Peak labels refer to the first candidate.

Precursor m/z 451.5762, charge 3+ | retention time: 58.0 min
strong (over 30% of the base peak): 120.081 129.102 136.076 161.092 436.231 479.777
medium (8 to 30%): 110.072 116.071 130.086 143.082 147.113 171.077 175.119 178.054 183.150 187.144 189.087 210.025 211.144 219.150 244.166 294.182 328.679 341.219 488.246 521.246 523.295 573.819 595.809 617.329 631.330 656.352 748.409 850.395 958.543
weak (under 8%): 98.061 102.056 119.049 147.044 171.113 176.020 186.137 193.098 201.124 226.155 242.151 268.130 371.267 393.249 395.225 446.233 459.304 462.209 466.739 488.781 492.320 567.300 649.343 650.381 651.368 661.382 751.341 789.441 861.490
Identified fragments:
102.056: immonium E
120.081: immonium F
129.102: y1-18
130.086: y1-17
147.113: y1
171.077: b3-18^2
294.182: y2
393.249: y3
488.781: y9-18^2
492.320: y4
650.381: y6
Assignment: KDDKSESAVVFK, 0.90
Elemental formula: C59H97N15O21; Calculated monoisotopic mass: 1351.6983 Da; Error: +6.2 ppm; Intensity explained: 22%; Bonds covered: 5 of 11; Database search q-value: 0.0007; Protein match: LD24714p (Prp40, Q9VQK5); Taxon: Drosophila melanogaster; Observed mass: 1351.707 Da; Residues whose order the peaks leave open: K1-E6, S7-A8

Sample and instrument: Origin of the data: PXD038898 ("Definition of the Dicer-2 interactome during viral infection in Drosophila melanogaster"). The biological material was derived from Drosophila melanogaster. Recorded for this sample: material: whole adult flies; extract: anti-GFP immunoprecipitate. Protease used: trypsin. Which instrument? Q Exactive.